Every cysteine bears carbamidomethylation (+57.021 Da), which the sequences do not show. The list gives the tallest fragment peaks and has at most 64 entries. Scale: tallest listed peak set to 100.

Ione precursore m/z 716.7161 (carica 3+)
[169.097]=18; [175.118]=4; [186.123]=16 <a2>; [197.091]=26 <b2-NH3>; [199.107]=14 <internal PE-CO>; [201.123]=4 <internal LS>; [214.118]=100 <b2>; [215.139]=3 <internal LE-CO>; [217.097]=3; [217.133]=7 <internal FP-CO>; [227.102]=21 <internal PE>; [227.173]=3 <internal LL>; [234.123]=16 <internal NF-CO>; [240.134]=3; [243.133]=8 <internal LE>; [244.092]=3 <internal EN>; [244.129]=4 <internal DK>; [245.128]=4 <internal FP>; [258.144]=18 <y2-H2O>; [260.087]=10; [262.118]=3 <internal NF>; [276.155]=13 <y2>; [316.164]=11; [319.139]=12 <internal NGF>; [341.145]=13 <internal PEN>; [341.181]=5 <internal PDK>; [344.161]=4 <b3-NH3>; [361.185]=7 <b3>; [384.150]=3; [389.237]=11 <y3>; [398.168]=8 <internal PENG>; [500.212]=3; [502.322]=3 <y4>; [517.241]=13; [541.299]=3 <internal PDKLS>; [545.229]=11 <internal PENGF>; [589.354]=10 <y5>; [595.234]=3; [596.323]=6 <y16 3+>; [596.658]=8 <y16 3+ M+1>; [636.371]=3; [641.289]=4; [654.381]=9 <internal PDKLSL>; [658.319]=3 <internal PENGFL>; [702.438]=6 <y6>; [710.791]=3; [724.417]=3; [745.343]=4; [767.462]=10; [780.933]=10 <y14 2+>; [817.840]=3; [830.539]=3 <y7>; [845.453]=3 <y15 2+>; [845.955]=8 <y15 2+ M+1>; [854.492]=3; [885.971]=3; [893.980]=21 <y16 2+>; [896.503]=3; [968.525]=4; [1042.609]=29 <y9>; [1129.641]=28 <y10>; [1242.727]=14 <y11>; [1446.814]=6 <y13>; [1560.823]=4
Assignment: VNFPENGFLSPDKLSLLEK via the M+1 peak, probability 90%
Mods: none
Chemical formula: C99H155N23O30
Theoretical neutral mass: 2146.1310 Da
Protein: DnaJ homolog subfamily A member 1 (DNAJA1, P31689)
Position in protein: 326-344
Precursor neutral mass: 2147.126 Da (M+1 peak)
Residues whose order the peaks leave open: V1-N2, G7-F8, P11-D12, E18-K19

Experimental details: Sample source (organism): Homo sapiens. Sample conditions: clinical group: rheumatoid arthritis; material: CD8+ T cells; treatment: tocilizumab; time: 4 months; method: LC-MS/MS Q Exactive. The proteins underwent trypsin digestion. Fragmentation mode: HCD.